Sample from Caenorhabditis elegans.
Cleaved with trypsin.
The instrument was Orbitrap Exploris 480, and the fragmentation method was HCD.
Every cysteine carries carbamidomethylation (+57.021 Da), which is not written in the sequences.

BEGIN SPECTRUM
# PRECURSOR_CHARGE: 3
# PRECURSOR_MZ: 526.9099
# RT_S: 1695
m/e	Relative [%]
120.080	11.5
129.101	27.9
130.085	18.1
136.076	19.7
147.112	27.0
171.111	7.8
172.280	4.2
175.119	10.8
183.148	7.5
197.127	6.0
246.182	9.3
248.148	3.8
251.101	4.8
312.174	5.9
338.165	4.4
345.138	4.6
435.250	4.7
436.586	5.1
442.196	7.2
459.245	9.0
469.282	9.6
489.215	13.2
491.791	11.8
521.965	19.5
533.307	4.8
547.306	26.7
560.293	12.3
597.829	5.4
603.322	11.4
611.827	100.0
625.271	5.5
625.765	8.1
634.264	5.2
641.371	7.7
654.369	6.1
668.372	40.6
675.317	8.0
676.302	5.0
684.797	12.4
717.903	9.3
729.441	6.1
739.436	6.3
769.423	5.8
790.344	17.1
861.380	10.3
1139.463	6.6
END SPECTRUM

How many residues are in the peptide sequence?
Residue count: 13.

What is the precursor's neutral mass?
Mass (neutral) 1577.708 Da, computed as (m/z − 1.00728) × 3.

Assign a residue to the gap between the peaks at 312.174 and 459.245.
Difference 147.071, in line with phenylalanine (F) (residue mass 147.068).

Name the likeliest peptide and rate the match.
LPTQDYADDTFHR - high, 99%

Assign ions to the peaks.
120.080 = imm. F; 136.076 = imm. Y; 175.119 = y1; 183.148 = a2; 312.174 = y2; 338.165 = y5^2; 345.138 = int TQD; 459.245 = y3; 489.215 = y12^3; 560.293 = y4; 625.271 = y10-H2O^2; 625.765 = y10-NH3^2; 634.264 = y10^2; 675.317 = y5; 684.797 = y11^2; 790.344 = y6; 861.380 = y7; 1139.463 = y9